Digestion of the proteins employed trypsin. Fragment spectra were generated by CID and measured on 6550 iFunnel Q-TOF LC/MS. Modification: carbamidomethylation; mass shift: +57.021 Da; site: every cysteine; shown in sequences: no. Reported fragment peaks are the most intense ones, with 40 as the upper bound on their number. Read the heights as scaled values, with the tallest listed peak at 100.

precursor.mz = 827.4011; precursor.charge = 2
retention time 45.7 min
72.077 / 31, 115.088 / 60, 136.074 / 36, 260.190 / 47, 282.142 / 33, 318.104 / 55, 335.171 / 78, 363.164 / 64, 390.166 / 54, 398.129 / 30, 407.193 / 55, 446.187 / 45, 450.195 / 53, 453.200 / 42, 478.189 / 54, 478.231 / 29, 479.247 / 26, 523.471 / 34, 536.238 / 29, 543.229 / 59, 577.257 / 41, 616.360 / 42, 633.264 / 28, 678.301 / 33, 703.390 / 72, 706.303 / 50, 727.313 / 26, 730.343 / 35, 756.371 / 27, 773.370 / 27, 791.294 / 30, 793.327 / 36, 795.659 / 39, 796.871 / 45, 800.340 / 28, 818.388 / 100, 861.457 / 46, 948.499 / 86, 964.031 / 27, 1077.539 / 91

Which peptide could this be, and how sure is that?
1. AAGYDVESSASGDAILK, probability 0.99

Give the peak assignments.
prec-H2O++ (818.388) | y11 (1077.539) | y10 (948.499) | a4 (335.171) | y7 (703.390) | b4 (363.164) | a2 (115.088) | b5 (478.189) | a5 (450.195) | b7 (706.303) | y9 (861.457) | y6 (616.360) | b6 (577.257) | Imm-Y (136.074) | b8 (793.327) | a7 (678.301) | y15++ (756.371)

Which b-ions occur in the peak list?
b4, b5, b6, b7 and b8.

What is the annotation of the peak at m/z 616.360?
At m/z 616.360 the ion is y6, which denotes the last 6 residues (GDAILK), charge 1+.

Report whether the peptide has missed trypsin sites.
None.